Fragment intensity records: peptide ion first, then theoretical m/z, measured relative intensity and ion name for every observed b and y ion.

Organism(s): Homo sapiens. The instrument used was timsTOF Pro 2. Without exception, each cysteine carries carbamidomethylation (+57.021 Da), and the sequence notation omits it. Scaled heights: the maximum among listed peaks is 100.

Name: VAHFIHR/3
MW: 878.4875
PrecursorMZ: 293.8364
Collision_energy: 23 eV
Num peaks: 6
308.172 15 b3
312.178 24 y2
355.198 22 y5^2+
425.262 37 y3
572.330 100 y4
709.389 22 y5

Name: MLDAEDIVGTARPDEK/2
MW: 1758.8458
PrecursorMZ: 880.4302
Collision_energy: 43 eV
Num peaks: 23
245.132 19 b2
276.155 20 y2
360.159 19 b3
431.196 24 b4
488.235 7 y4
560.238 17 b5
644.336 37 y5
675.265 53 b6
715.373 21 y6
788.349 25 b7
816.421 20 y7
873.442 100 y8
887.418 18 b8
944.439 8 b9
972.511 46 y9
1085.595 18 y10
1116.524 2 b11
1200.622 18 y11
1272.625 19 b12
1329.664 9 y12
1400.702 13 y13
1484.705 2 b14
1613.748 7 b15

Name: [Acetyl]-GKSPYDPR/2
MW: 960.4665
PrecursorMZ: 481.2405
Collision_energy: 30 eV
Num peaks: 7
228.134 21 b2
272.172 18 y2
550.262 21 y4
575.282 22 b5
647.315 9 y5
690.309 7 b6
734.347 100 y6

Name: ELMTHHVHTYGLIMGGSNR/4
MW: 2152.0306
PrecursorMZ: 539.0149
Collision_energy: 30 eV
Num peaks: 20
243.134 33 b2
433.215 29 y4
475.222 28 b4
490.237 100 y5
493.237 43 b8^2+
543.761 29 b9^2+
584.793 4 y11^2+
612.281 29 b5
621.277 42 y6
625.293 4 b10^2+
653.804 47 b11^2+
710.346 33 b12^2+
734.361 18 y7
749.340 33 b6
848.408 33 b7
985.467 34 b8
1012.501 4 y18^2+
1086.515 15 b9
1306.600 35 b11
1419.684 21 b12

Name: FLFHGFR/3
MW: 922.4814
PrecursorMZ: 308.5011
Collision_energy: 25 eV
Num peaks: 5
322.187 27 y2
332.172 47 y5^2+
379.209 100 y3
516.268 44 y4
663.336 20 y5

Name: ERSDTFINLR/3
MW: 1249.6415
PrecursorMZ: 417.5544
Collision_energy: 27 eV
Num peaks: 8
286.151 15 b2
402.246 32 y3
488.210 27 b4
515.330 100 y4
589.258 23 b5
662.398 22 y5
736.326 34 b6
849.410 22 b7

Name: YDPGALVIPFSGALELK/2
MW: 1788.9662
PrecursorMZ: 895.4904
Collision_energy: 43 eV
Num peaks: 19
260.197 26 y2
279.098 23 b2
389.239 37 y3
433.172 39 b4
502.324 29 y4
504.209 44 b5
573.361 37 y5
617.293 100 b6
630.382 26 y6
716.361 38 b7
717.414 25 y7
829.445 71 b8
864.483 21 y8
961.535 80 y9
1074.619 30 y10
1173.688 18 y11
1286.772 24 y12
1414.830 11 y14
1511.883 8 y15

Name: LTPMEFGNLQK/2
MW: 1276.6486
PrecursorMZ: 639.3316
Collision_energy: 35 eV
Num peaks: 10
215.139 44 b2
388.255 32 y3
502.298 27 y4
559.320 23 y5
706.388 48 y6
835.431 68 y7
966.471 100 y8
1003.492 8 b9
1063.524 50 y9
1164.572 27 y10

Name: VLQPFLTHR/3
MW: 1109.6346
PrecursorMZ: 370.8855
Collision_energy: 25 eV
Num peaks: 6
312.178 100 y2
385.719 96 y6^2+
413.226 82 y3
526.310 65 y4
673.378 74 y5
770.431 65 y6

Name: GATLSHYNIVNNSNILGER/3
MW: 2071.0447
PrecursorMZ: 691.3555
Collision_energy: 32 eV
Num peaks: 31
304.162 51 y2
361.183 31 y3
394.717 67 y7^2+
422.701 64 b8^2+
451.738 4 y8^2+
474.267 40 y4
479.243 63 b9^2+
508.760 50 y9^2+
528.777 28 b10^2+
558.294 50 y10^2+
567.289 9 b6
585.799 33 b11^2+
587.351 24 y5
642.820 62 b12^2+
686.336 52 b13^2+
701.394 50 y6
730.352 28 b7
743.358 37 b14^2+
788.426 72 y7
799.900 54 b15^2+
844.395 100 b8
865.434 38 y15^2+
902.469 50 y8
921.977 68 y16^2+
957.479 86 b9
972.500 32 y17^2+
1016.512 55 y9
1056.547 38 b10
1115.580 23 y10
1170.590 35 b11
1485.708 21 b14

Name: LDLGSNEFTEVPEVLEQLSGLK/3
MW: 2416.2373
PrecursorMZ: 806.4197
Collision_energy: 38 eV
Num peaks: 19
317.218 29 y3
342.202 23 b3
404.250 21 y4
517.334 38 y5
600.299 50 b6
606.845 100 y11^2+
645.393 29 y6
656.380 58 y12^2+
729.341 24 b7
774.436 31 y7
876.410 39 b8
887.520 17 y8
977.457 27 b9
986.588 34 y9
1106.500 33 b10
1205.568 40 b11
1212.683 55 y11
1311.752 20 y12
1431.664 48 b13